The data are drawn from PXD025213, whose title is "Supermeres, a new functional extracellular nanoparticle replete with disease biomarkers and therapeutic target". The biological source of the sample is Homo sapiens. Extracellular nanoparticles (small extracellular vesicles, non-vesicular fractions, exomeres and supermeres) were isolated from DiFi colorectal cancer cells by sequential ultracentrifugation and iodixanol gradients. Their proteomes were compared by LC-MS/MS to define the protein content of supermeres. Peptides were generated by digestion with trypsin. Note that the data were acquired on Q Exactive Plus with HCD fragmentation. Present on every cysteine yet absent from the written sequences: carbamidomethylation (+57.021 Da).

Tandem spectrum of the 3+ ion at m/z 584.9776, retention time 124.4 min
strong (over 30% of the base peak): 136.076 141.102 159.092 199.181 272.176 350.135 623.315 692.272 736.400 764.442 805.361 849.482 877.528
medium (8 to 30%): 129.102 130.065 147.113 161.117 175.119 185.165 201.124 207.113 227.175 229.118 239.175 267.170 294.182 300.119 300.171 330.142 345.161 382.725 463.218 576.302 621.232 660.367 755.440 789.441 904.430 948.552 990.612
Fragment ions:
129.102  y1-H2O
147.113  y1
294.182  y2
330.142  internal SNQ
345.161  b3
621.232  b5
623.315  y5
692.272  b6
736.400  y6
805.361  b7
849.482  y7
904.430  b8
948.552  y8
Best hit: CALM[Oxidation]EALVLISNQFK (99%)
Modifications: oxidation on M4
Monoisotopic mass: 1751.8950 Da
Mass error: +9.1 ppm
Cleavages seen: 9 of 14
Source protein: Exportin-5 (XPO5, Q9HAV4)
Position in protein: 646-660
Taxon: Homo sapiens
Neutral mass: 1751.911 Da
Residues the ladder does not order: C1-L3, M4-E5, S11-Q13